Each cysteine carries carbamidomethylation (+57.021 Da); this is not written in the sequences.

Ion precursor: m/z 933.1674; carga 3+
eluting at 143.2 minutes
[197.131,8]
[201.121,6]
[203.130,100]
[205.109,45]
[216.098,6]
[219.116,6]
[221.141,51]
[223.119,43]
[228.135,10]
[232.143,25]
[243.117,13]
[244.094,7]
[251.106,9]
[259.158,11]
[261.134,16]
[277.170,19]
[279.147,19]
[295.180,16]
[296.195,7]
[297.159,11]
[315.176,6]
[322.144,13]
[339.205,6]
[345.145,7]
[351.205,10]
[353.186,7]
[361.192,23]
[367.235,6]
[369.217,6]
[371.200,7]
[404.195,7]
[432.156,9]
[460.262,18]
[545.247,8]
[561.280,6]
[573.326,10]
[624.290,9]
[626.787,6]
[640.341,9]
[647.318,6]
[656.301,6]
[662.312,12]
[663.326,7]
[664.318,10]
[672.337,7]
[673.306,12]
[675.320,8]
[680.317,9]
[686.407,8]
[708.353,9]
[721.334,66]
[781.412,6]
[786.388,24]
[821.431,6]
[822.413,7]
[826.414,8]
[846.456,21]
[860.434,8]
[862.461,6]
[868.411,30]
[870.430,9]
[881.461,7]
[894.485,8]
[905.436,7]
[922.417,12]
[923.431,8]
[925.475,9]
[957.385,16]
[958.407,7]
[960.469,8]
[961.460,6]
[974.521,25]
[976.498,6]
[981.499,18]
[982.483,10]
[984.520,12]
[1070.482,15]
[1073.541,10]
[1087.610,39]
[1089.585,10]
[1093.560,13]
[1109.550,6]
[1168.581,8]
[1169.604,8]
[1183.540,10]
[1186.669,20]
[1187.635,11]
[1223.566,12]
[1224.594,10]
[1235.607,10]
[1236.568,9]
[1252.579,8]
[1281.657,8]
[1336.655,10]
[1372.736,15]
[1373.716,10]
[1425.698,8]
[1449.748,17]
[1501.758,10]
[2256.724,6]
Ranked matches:
1. CAEALQLPVVSQEWVIQCLIVGER (98%)
Modified residues: only the fixed ones
Formula: C123H201N33O37S2
Calculated monoisotopic mass: 2796.4303 Da
Precursor error: +17.9 ppm
Bonds covered: 13 of 23
From protein: TP53-binding protein 1 (TP53BP1, Q12888)
Location: 1933-1956
Marked peaks:
y5: 573.33
y6: 686.41
y7: 846.46
y8: 974.52
y9: 1087.61
y10: 1186.67
y11: 1372.74
y12: 1501.76
b4: 432.16
b5: 545.25
b6: 673.31
b7: 786.39
b11: 1168.58
b13: 1425.70

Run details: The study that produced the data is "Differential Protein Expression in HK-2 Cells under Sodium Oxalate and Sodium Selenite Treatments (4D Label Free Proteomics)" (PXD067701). Sample organism: Homo sapiens. Enzyme: trypsin. Acquired on Q Exactive with HCD.